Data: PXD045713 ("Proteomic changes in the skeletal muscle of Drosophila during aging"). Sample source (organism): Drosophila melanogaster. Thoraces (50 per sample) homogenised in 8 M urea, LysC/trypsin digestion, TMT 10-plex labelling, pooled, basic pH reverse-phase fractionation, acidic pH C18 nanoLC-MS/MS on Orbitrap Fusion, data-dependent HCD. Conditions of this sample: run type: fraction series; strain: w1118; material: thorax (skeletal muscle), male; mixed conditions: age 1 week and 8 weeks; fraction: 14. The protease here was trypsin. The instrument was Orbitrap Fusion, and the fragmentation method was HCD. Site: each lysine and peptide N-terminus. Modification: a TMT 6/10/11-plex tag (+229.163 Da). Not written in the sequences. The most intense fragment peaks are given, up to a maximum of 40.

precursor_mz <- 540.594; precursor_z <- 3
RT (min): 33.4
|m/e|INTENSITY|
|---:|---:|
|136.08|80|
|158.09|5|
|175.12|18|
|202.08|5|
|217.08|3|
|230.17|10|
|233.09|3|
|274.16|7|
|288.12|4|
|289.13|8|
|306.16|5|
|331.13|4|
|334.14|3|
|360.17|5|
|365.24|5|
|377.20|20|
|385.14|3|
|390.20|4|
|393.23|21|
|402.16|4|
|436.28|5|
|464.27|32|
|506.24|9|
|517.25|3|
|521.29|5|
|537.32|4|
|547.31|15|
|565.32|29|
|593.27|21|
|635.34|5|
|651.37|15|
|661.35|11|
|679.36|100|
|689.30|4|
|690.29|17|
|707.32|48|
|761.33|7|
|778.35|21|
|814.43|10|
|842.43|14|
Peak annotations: 175.12 = y1 +R; 306.16 = y2 +M; 377.20 = y3 +A; 506.24 = y4 +E; 593.27 = y5 +S; 707.32 = y6 +N; 778.35 = y7 +A; 393.23 = b1 +Y; 464.27 = b2 +A; 565.32 = b3 +T; 679.36 = b4 +N; 842.43 = b5 +Y; 158.09 = y1-NH3; 289.13 = y2-NH3; 360.17 = y3-NH3; 689.30 = y6-H2O; 690.29 = y6-NH3; 761.33 = y7-NH3; 547.31 = b3-H2O; 661.35 = b4-H2O; 365.24 = a1; 436.28 = a2; 537.32 = a3; 651.37 = a4; 814.43 = a5; 202.08 = internal NS; 217.08 = internal SE; 288.12 = internal SEA; 331.13 = internal NSE; 402.16 = internal ANSE; 136.08 = imm. Y; 230.17 = cleaved tag
Candidate sequences:
* YATNYANSEAMR (confidence 99%)
Elemental formula: C66[13C]4H107N18[15N]O23S
Theoretical neutral mass: 1618.7612 Da
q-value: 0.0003
Source protein: Trans-1,2-dihydrobenzene-1,2-diol dehydrogenase (Dmel\CG3609, Q9VQB4)
Precursor neutral mass: 1618.760 Da